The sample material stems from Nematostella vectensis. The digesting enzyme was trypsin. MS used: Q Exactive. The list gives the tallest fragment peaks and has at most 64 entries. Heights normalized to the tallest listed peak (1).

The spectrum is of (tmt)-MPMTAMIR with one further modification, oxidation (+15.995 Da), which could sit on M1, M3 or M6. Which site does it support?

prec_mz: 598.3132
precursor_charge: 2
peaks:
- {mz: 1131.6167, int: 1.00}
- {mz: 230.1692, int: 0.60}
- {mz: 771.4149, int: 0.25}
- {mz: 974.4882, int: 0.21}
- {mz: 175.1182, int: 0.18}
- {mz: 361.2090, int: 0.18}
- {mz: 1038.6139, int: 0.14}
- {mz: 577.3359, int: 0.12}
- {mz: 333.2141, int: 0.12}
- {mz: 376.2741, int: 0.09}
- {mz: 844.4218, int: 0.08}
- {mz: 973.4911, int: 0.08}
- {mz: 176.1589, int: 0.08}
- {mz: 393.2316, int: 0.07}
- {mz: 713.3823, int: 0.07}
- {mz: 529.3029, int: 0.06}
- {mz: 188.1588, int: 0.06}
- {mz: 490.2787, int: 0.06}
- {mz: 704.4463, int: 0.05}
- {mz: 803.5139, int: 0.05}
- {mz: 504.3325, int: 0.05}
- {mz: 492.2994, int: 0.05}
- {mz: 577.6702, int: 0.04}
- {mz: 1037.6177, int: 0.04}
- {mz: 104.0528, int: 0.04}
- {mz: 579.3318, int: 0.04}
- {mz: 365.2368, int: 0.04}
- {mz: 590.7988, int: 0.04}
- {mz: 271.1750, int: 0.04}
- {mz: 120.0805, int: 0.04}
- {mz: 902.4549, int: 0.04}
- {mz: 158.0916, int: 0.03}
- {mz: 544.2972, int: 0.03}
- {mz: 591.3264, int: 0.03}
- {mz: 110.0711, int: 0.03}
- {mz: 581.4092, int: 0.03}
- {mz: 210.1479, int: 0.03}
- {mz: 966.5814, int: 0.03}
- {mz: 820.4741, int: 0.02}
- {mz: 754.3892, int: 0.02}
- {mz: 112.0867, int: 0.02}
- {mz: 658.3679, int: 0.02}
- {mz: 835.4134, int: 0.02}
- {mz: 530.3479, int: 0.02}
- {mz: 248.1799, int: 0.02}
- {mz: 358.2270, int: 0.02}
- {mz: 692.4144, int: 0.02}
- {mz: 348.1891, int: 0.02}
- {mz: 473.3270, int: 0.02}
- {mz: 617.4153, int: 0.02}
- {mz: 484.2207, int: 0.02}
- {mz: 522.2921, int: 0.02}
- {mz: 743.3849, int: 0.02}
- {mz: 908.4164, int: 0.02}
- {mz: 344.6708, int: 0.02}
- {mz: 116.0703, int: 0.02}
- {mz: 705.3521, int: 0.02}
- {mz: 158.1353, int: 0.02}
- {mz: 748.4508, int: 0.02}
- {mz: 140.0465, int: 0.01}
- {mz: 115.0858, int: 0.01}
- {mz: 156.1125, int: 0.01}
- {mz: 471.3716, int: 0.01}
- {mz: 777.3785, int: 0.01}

There is a fit between b1 at 361.2090 and y7 at 835.4134 and M3, and none between b1 at 361.2090 and y7 at 835.4134 and M1. The modification must be on M3, not on M6, to fit y4 at 490.2787, y5 at 591.3264 and b5 at 777.3785. The modification sits at M3, so the peptide is (tmt)-MPM(ox)TAMIR.

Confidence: 99%
Interpreted peaks: 104.0528 -> immonium M, 112.0867 -> immonium R-NH3, 158.0916 -> y1-NH3, 175.1182 -> y1, 230.1692 -> intact tag, 271.1750 -> y2-NH3, 333.2141 -> a1, 361.2090 -> b1, 490.2787 -> y4, 591.3264 -> y5, 713.3823 -> b5-CH4SO, 771.4149 -> y7-CH4SO, 777.3785 -> b5, 835.4134 -> y7, 844.4218 -> b6-CH4SO, 908.4164 -> b6